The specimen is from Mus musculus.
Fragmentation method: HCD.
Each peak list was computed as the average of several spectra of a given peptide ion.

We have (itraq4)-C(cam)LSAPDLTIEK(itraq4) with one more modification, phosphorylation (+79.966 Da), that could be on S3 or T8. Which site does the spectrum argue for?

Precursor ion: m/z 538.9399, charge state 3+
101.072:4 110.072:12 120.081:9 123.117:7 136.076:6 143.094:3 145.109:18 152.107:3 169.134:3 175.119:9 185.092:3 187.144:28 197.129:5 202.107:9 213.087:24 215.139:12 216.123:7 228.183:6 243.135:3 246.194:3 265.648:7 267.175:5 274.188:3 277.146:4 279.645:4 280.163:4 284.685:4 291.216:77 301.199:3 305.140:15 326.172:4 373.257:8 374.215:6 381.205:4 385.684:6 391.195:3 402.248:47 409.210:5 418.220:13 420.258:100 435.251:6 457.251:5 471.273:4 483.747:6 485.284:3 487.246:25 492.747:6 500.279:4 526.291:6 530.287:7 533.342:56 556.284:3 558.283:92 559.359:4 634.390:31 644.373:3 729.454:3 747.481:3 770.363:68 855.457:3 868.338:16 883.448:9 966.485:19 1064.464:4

The location is S3: (itraq4)-C(cam)LS(ph)APDLTIEK(itraq4). y4 at 634.390, y5 at 747.481 and b6 at 868.338 can be matched with the modification on S3, but not with it on T8.

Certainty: 0.99
Peak assignments:
| m/z | ion |
|---|---|
| 291.216 | y1 |
| 420.258 | y2 |
| 533.342 | y3 |
| 267.175 | y3(2+) |
| 634.390 | y4 |
| 747.481 | y5 |
| 305.140 | b1 |
| 418.220 | b2 |
| 868.338 | b6 |
| 274.188 | y1-17 |
| 402.248 | y2-18 |
| 471.273 | y7-18(2+) |
| 487.246 | b3-98 |
| 558.283 | b4-98 |
| 770.363 | b6-98 |
| 883.448 | b7-98 |
| 1064.464 | b8-18 |
| 277.146 | a1 |
| 185.092 | PD-28 internal |
| 187.144 | LT-28 internal |
| 197.129 | LT-18 internal |
| 213.087 | PD internal |
| 215.139 | LT internal |
| 243.135 | IE internal |
| 326.172 | PDL internal |
| 145.109 | tag ion |